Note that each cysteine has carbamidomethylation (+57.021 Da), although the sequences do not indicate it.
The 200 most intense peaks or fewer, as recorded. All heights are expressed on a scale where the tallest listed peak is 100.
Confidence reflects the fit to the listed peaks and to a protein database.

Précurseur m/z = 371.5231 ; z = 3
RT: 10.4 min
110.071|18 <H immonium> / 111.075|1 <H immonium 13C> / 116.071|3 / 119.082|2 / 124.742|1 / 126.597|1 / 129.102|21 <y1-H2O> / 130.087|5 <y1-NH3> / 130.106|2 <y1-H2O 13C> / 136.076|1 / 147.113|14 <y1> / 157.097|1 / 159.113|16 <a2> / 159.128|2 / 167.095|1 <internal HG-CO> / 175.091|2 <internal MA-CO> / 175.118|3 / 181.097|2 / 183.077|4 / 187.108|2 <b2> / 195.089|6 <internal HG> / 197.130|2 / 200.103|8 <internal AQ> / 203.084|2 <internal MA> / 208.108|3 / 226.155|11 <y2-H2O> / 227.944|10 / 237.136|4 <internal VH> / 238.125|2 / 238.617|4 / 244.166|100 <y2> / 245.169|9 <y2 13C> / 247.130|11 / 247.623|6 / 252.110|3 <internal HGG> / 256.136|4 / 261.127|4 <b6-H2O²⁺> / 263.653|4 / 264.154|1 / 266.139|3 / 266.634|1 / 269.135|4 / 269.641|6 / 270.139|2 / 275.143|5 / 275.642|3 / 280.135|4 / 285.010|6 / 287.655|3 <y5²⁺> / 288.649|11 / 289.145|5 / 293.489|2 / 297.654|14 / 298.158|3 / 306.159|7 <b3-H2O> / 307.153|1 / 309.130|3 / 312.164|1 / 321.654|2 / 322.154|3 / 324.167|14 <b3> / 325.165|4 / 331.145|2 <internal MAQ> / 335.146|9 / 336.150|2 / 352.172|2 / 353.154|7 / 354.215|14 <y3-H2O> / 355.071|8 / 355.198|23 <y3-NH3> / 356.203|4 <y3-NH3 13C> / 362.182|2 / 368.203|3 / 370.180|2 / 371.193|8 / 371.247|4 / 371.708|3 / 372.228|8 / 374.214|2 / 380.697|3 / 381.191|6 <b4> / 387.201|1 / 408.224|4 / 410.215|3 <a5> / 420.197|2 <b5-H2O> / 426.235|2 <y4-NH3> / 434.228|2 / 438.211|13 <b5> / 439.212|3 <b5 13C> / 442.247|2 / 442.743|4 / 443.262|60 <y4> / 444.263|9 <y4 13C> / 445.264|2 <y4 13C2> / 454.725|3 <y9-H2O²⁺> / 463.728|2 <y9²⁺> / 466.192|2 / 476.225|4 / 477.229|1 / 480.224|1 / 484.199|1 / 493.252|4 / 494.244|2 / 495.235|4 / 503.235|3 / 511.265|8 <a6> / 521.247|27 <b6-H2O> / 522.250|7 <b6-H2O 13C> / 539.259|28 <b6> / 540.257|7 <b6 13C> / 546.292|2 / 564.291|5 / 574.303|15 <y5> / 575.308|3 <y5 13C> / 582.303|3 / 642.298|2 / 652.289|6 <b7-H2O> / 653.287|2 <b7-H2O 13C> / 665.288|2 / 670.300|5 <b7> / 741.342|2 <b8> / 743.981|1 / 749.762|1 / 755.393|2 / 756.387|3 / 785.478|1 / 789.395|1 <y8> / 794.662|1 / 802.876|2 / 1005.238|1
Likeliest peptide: SVHGGTMAQPK
How sure: 0.99
Not ruled out: none in contention
PTMs: none | Elemental formula: C46H77N15O15S | Monoisotopic mass: 1111.5444 Da | Error: +2.7 ppm | Matched intensity: 65% | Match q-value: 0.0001 | Species: Heterocephalus glaber | Precursor neutral mass: 1111.547 Da | Order not fixed by the main ion series: S1-V2

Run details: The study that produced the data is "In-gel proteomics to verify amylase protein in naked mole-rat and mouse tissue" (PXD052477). The study covers Mus musculus and Heterocephalus glaber. Sample details: extract: in-gel tryptic digest. The proteins were cleaved with trypsin. Fragmentation by HCD; spectra measured on Orbitrap Exploris 480.